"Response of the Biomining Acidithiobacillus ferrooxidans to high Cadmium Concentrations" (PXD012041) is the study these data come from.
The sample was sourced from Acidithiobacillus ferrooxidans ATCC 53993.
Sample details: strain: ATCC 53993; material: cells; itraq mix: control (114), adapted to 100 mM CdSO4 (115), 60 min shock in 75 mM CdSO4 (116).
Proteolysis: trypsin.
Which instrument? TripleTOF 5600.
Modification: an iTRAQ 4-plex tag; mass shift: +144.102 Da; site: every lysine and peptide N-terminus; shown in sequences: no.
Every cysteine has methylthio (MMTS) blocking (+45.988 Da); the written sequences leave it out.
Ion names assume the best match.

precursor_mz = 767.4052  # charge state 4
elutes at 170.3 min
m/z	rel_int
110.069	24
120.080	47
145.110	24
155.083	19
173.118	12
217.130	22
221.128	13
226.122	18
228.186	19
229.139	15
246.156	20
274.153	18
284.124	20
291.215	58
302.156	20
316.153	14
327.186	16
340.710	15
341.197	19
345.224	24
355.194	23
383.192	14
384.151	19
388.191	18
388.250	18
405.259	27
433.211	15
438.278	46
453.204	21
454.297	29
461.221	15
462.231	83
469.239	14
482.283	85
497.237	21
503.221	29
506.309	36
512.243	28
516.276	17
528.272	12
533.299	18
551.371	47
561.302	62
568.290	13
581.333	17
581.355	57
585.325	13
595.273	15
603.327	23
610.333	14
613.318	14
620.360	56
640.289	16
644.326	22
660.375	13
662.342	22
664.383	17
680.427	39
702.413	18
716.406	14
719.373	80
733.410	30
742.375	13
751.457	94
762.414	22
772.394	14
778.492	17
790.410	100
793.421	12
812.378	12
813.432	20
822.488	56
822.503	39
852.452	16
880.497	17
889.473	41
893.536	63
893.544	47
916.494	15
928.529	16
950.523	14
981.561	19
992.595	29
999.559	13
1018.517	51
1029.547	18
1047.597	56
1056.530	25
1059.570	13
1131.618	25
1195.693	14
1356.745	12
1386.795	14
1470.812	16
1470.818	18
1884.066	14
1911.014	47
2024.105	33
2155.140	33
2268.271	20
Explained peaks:
- b7, 790.410
- b3, 462.231
- b6, 719.373
- y6, 893.536
- b4, 561.302
- y1, 291.215
- y8, 1047.597
- b9, 1018.517
- imm(F), 120.080
- y3, 551.371
- y2, 438.278
- b8, 889.473
- b10, 1131.618
- intact tag, 145.110
- b5, 662.342
- a7, 762.414
- b5-H2O, 644.326
- internal PGDNI, 497.237
- internal PEG, 284.124
- b1, 246.156
- internal PGDN, 384.151
- y5, 778.492
- internal PEGV, 383.192
- internal TDV, 316.153
- b7-H2O, 772.394
Best match: TTDVTGAVELPEGVEMVM[+15.9949]PGDNILFK
Confidence: toss-up
Could also be: TTDVTGAVELPEGVEM[+15.9949]VMPGDNILFK, toss-up
Precursor neutral mass: 3065.592 Da